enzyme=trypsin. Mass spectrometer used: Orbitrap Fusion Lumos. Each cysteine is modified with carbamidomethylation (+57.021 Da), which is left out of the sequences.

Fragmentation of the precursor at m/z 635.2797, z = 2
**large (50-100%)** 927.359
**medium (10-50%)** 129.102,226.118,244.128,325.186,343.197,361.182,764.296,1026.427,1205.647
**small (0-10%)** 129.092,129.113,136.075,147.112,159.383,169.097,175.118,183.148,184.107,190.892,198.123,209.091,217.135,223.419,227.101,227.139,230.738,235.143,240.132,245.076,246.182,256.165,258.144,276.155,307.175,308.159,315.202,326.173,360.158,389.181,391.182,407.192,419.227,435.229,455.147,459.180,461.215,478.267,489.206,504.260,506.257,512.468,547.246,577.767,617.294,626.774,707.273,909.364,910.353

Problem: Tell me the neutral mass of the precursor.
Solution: Take the m/z, subtract 1.00728, multiply what remains by 2, and you get 1268.545 Da.

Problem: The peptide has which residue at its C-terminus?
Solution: R, that is, arginine.

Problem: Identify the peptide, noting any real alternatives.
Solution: DKVYGCADGER (confident)

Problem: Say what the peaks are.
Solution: 175.118 [y1], 361.182 [y3], 547.246 [y5], 707.273 [y6], 764.296 [y7], 927.359 [y8], 1026.427 [y9], 577.767 [y10^2], 244.128 [b2], 343.197 [b3], 506.257 [b4], 459.180 [y4-NH3], 226.118 [b2-H2O], 227.101 [b2-NH3], 325.186 [b3-H2O], 326.173 [b3-NH3], 315.202 [a3], 478.267 [a4], 129.113 [R immonium], 136.075 [Y immonium]

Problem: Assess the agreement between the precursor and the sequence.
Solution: The theoretical value, m/z 635.2801, yields a relative error of -0.6 ppm.

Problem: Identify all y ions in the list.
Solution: y1, y3, y5, y6, y7, y8, y9 and y10.

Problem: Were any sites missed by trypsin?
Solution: Yes, 1; the enzyme did not cut after K2.

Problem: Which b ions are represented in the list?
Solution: b2, b3 and b4.